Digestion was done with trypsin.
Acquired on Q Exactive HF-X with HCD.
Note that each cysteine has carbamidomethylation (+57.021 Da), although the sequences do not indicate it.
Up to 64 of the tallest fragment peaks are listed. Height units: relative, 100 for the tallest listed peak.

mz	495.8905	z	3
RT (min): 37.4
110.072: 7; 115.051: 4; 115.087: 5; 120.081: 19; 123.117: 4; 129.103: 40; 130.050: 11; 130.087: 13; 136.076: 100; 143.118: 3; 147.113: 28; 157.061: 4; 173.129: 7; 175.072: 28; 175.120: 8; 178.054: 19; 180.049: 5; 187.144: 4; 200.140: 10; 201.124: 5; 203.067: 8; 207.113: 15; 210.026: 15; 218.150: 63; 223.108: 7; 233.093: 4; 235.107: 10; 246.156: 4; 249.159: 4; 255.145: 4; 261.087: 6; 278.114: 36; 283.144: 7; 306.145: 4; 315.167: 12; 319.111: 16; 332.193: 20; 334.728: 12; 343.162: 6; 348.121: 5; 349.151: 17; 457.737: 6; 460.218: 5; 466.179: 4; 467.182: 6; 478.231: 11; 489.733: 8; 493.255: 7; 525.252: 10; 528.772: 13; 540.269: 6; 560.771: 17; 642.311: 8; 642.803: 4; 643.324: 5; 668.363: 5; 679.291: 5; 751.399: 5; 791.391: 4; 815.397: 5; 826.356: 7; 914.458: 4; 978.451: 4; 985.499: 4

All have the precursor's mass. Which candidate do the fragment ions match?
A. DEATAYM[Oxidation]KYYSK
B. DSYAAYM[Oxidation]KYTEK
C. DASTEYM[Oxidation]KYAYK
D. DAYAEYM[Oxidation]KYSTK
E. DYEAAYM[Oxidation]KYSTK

B
The b and y ion matches total 1 for A, 9 for B, 1 for C, 1 for D and 1 for E.

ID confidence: high, 99%
What each peak is: 147.113 y1 | 540.269 y4 | 668.363 y5 | 815.397 y6 | 978.451 y7 | 489.733 y7^2 | 525.252 y8^2 | 560.771 y9^2 | 203.067 b2 | 129.103 y1-H2O | 130.087 y1-NH3 | 751.399 y6-CH4SO | 914.458 y7-CH4SO | 457.737 y7-CH4SO^2 | 985.499 y8-CH4SO | 493.255 y8-CH4SO^2 | 528.772 y9-CH4SO^2 | 348.121 b3-H2O | 175.072 a2 | 306.145 YAA internal | 136.076 Y immonium